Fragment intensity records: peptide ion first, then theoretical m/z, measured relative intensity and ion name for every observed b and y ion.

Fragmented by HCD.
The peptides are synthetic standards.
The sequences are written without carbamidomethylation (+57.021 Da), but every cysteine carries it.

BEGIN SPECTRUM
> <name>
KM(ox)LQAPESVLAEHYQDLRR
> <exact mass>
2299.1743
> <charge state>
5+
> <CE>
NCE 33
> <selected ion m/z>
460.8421
175.119,85%(y1+)  195.114,9%(b3++)  222.656,100%(y3++)  259.144,19%(b4++)
276.138,10%(b2+)  294.662,3%(b5++)  329.842,3%(y7+++)  344.198,5%(y5++)
389.222,20%(b3+)  396.535,4%(y9+++)  425.730,20%(y6++)  434.230,13%(y10+++)
444.304,11%(y3+)  451.226,3%(b8++)  467.253,3%(y11+++)  494.260,45%(y7++)
496.264,2%(y12+++)  517.280,27%(b4+)  539.278,4%(y13+++)  557.302,3%(b10++)
558.781,24%(y8++)  571.629,14%(y14+++)  588.317,30%(b5+)  592.821,2%(b11++)
594.299,78%(y9++)  595.308,17%(y15+++)  650.841,82%(y10++)  700.376,18%(y11++)
743.892,59%(y12++)  808.413,37%(y13++)
END SPECTRUM

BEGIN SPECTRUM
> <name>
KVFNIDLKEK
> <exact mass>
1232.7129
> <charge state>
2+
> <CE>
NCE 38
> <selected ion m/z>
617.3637
147.113,59%(y1+)  228.171,30%(b2+)  276.155,60%(y2+)  375.239,12%(b3+)
404.250,72%(y3+)  517.334,68%(y4+)  602.366,9%(b5+)  632.361,48%(y5+)
717.393,23%(b6+)  745.445,33%(y6+)  830.477,7%(b7+)  859.488,33%(y7+)
1006.557,100%(y8+)  1105.625,26%(y9+)
END SPECTRUM

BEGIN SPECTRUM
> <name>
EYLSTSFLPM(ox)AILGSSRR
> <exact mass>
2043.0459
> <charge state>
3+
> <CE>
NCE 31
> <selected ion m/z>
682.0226
175.119,5%(y1+)  293.113,40%(b2+)  406.197,6%(b3+)  493.229,1%(b4+)
552.303,28%(y10++)  562.306,2%(y5+)  608.845,14%(y11++)  675.390,1%(y6+)
682.379,43%(y12++)  725.895,55%(y13++)  776.419,56%(y14++)  819.935,100%(y15++)
876.477,49%(y16++)  1103.599,3%(y10+)
END SPECTRUM

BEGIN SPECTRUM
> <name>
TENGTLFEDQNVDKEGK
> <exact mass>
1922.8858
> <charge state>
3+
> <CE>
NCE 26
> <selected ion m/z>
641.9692
147.113,1%(y1+)  204.134,6%(y2+)  231.098,36%(b2+)  231.140,1%(y4++)
333.177,2%(y3+)  338.187,1%(y6++)  345.140,3%(b3+)  395.209,1%(y7++)
402.162,1%(b4+)  459.238,2%(y8++)  461.272,4%(y4+)  503.210,1%(b5+)
516.751,2%(y9++)  576.299,4%(y5+)  581.273,5%(y10++)  616.294,1%(b6+)
654.807,17%(y11++)  675.367,2%(y6+)  711.349,16%(y12++)  761.873,8%(y13++)
789.410,3%(y7+)  790.384,25%(y14++)  847.405,100%(y15++)  911.926,7%(y16++)
1032.496,3%(y9+)  1161.538,3%(y10+)  1308.607,4%(y11+)  1421.691,1%(y12+)
END SPECTRUM

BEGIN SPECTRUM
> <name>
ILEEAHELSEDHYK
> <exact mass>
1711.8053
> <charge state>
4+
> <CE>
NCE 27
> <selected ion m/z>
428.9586
147.113,9%(y1+)  224.121,10%(y3++)  227.175,18%(b2+)  281.635,9%(y4++)
310.176,22%(y2+)  346.156,4%(y5++)  356.218,1%(b3+)  386.512,4%(y9+++)
389.672,18%(y6++)  410.191,9%(y10+++)  411.703,1%(b7++)  446.214,7%(y7++)
447.235,18%(y3+)  453.205,3%(y11+++)  496.220,5%(y12+++)  510.735,5%(y8++)
533.914,33%(y13+++)  562.262,23%(y4+)  579.265,41%(y9++)  614.783,35%(y10++)
679.305,81%(y11++)  691.305,34%(y5+)  743.826,100%(y12++)  778.337,48%(y6+)
822.399,1%(b7+)  891.421,17%(y7+)  1020.463,16%(y8+)  1157.522,2%(y9+)
END SPECTRUM

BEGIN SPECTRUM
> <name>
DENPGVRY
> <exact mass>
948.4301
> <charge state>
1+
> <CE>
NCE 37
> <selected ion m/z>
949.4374
245.077,48%(b2+)  338.182,17%(y2+)  359.120,46%(b3+)  437.251,8%(y3+)
513.194,25%(b5+)  591.325,62%(y5+)  612.262,10%(b6+)  705.368,69%(y6+)
768.363,13%(b7+)  834.410,100%(y7+)
END SPECTRUM

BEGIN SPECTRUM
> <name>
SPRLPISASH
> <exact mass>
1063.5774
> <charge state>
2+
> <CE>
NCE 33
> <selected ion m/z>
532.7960
156.077,100%(y1+)  185.092,4%(b2+)  243.109,25%(y2+)  276.169,3%(b5++)
341.193,3%(b3+)  401.178,6%(y4+)  454.277,7%(b4+)  611.315,5%(y6+)
664.414,6%(b6+)  724.399,4%(y7+)  751.446,8%(b7+)  822.483,17%(b8+)
909.515,40%(b9+)
END SPECTRUM

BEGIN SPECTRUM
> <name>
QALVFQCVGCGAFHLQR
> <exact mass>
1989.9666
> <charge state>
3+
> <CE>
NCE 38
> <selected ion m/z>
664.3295
175.119,41%(y1+)  200.103,27%(b2+)  277.164,9%(y4++)  303.178,22%(y2+)
313.187,38%(b3+)  386.217,3%(y6++)  412.255,4%(b4+)  414.727,4%(y7++)
416.262,30%(y3+)  494.743,4%(y8++)  523.253,9%(y9++)  553.320,34%(y4+)
572.788,3%(y10++)  652.803,8%(y11++)  700.389,30%(y5+)  771.426,12%(y6+)
828.448,43%(y7+)  988.478,24%(y8+)  1045.500,100%(y9+)  1144.568,23%(y10+)
1304.599,24%(y11+)
END SPECTRUM

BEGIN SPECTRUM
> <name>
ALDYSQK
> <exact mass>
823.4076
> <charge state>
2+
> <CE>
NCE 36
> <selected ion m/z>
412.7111
147.113,68%(y1+)  185.128,58%(b2+)  275.171,37%(y2+)  362.203,100%(y3+)
525.267,57%(y4+)  640.294,81%(y5+)
END SPECTRUM